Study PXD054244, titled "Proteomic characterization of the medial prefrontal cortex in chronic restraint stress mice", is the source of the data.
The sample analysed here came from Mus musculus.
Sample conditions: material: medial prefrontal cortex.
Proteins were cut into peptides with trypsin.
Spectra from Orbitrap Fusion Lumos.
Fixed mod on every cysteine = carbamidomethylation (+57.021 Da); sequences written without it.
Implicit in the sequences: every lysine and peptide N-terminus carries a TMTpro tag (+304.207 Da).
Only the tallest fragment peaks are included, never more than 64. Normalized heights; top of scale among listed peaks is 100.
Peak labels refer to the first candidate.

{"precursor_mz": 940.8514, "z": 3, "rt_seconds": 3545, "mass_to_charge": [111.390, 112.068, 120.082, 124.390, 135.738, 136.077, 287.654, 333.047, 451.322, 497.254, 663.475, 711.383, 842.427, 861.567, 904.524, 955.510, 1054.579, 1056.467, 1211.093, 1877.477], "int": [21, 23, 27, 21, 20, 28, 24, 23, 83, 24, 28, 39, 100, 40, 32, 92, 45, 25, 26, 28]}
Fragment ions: b4 (842.427) | b5 (955.510) | y1 (451.322) | b6 (1054.579) | b3 (711.383) | y3 (663.475) | F immonium (120.082)
Suggested sequence: FVCMLVTEDNVFEAPTLVK, highly likely
PTMs: only the fixed ones; Formula: C116[13C]14H208N24[15N]4O36S2; Monoisotopic mass: 2819.5099 Da; Precursor error: +8.0 ppm; Cleavages seen: 6 of 18; From protein: CD166 antigen (Alcam, Q61490); Protein's organism: Mus musculus; Precursor neutral mass: 2819.532 Da